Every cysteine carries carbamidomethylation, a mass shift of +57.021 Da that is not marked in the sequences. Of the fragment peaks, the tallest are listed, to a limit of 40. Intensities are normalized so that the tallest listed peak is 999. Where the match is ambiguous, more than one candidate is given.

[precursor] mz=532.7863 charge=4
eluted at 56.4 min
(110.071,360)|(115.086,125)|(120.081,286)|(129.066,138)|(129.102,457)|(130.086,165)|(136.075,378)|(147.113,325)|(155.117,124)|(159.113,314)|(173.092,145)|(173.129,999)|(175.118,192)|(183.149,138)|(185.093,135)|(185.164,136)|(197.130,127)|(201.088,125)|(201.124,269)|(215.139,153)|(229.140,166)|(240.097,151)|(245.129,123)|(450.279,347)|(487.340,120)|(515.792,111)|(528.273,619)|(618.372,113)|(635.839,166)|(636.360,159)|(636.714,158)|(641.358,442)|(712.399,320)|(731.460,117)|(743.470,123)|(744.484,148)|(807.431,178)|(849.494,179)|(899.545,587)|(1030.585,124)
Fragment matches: 147.113 = y1, 487.340 = y4, 618.372 = y5, 731.460 = y6, 899.545 = y8, 450.279 = y8++, 1030.585 = y9, 515.792 = y9++, 528.273 = b4, 641.358 = b5, 712.399 = b6, 129.102 = y1-H2O, 130.086 = y1-NH3, 635.839 = y11-NH3++
Plausible peptides:
1. REIEIAEQEMPALMALRK 99%
PTMs: none; Calculated monoisotopic mass: 2127.1180 Da; Precursor mass error: -0.9 ppm; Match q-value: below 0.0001; Measured neutral mass: 2127.116 Da; Order taken from the database: R1-E4, E7-E9, P11-A12, A15-R17

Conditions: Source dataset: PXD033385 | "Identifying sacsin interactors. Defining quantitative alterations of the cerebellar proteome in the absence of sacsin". Organisms in this study: Homo sapiens and Mus musculus. Sample details: strain: C57BL/6; material: cerebellum; genotype: Sacs knockout; extract: whole tissue lysate (8 M urea); method: Orbitrap Exploris 480. Digest: trypsin. MS2 fragmentation method: HCD.